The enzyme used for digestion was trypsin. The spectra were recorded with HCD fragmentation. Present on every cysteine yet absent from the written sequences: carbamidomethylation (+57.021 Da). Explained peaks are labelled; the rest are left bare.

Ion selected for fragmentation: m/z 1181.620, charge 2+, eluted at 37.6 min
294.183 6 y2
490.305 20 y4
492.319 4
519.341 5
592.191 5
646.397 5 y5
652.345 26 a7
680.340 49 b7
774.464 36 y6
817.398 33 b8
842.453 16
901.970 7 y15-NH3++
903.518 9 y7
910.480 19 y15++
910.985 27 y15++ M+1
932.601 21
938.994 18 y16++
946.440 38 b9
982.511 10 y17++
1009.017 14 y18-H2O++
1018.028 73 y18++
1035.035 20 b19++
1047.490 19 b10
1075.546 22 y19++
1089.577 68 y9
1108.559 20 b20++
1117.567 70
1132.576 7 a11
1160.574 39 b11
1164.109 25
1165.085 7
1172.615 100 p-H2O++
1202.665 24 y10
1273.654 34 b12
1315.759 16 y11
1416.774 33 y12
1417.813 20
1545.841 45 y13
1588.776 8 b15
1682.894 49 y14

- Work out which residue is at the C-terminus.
  It is lysine (K).

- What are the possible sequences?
  VLDASGHHETLIGEEQRPVFK 99%

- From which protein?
  KICSTOR complex protein ITFG2 (ITFG2, Q969R8), residues 100 to 120.

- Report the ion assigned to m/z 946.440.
  m/z 946.440: b9, the first 9 residues (VLDASGHHE), charge 1+.

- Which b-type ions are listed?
  b7, b8, b9, b10, b11, b12, b15, b19 and b20.